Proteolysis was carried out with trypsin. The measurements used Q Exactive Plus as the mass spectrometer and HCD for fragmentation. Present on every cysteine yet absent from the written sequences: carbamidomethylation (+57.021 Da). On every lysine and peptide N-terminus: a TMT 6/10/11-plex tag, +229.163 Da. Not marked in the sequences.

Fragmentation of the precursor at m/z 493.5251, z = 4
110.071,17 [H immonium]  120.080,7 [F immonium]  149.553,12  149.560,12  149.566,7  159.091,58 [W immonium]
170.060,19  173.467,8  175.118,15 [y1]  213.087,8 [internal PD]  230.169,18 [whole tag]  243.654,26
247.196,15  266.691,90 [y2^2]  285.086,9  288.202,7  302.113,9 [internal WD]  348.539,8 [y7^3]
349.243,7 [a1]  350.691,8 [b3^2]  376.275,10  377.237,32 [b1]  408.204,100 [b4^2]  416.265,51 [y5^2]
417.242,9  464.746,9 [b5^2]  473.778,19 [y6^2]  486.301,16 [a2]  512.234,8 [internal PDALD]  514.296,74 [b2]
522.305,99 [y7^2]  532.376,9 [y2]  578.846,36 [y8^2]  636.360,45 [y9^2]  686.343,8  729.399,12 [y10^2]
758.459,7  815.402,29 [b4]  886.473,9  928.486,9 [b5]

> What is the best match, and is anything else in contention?
FHWDLPDALDKR
Probability correct: 0.99

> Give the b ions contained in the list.
b1, b2, b3, b4 and b5.

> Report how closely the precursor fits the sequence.
Referenced to the computed m/z of 493.5268, the error is -3.4 ppm.

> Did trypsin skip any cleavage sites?
Uncut after K11; total 1.